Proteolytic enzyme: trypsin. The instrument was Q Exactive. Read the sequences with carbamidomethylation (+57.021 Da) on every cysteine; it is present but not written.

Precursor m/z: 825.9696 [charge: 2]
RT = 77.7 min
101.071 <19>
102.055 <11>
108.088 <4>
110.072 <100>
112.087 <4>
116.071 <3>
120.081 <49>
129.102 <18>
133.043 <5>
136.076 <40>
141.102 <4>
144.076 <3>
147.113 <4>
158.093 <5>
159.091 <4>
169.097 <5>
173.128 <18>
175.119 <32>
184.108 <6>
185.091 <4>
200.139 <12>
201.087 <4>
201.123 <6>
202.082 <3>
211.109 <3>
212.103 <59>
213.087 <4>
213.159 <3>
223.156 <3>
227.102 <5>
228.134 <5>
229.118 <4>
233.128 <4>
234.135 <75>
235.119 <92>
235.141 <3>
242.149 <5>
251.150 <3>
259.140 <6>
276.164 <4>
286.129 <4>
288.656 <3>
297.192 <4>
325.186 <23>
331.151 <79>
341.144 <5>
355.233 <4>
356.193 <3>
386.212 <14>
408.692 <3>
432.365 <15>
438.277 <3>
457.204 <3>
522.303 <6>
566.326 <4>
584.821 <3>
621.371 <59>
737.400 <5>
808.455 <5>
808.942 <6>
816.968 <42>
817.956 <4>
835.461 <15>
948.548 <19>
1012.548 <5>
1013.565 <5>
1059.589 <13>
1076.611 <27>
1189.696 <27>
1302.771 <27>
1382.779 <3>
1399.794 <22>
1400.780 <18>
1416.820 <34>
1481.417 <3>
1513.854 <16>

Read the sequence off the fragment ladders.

The precursor's neutral mass is 1649.925 Da, given m/z 825.9696 and charge 2+.

y ions in order from the C-terminus, measured from water plus a proton (19.018):
y1 175.119: +156.101 = R
y2 276.164: +101.045 = T
y4 522.303: +246.139 = tentatively F + V, order unknown
y5 621.371: +99.068 = V
y7 835.461: +214.090 = tentatively D + V, order unknown
y8 948.548: +113.087 = L/I
y9 1076.611: +128.063 = Q
y10 1189.696: +113.085 = L/I
y11 1302.771: +113.075 = L/I
y12 1416.820: +114.049 = N
y13 1513.854: +97.034 = P
From the end of the y ladder to the whole peptide (MH+): 137.08 = H

Combined: HPNLLQL<214.090>V<246.139>TR. These steps give only the mass of each gap. Each L may be isoleucine.

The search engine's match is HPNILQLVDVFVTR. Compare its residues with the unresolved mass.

214.090 = VD (calculated 214.095)
246.139 = FV (calculated 246.137)
Its calculated mass is 1649.925 Da, and the precursor gives 1649.925.

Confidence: almost certain
Fragment assignments:
- imm(Q), 101.071
- imm(H), 110.072
- imm(R-NH3), 112.087
- imm(F), 120.081
- y(1)-NH3, 158.093
- internal VT-CO, 173.128
- y(1), 175.119
- internal PN-CO, 184.108
- internal NI-CO, 200.139
- internal VT, 201.123
- internal PN, 212.103
- internal LV, 213.159
- internal NI, 228.134
- b(2), 235.119
- internal LQ, 242.149
- y(2)-NH3, 259.140
- y(2), 276.164
- internal PNI, 325.186
- b(3)-H2O, 331.151
- internal ILQ, 355.233
- y(4), 522.303
- internal PNILQ, 566.326
- y(5), 621.371
- precursor-H2O 2+, 816.968
- y(7), 835.461
- y(8), 948.548
- b(9)-H2O, 1012.548
- y(9)-NH3, 1059.589
- y(9), 1076.611
- y(10), 1189.696
- y(11), 1302.771
- y(12)-NH3, 1399.794
- y(12), 1416.820
- y(13), 1513.854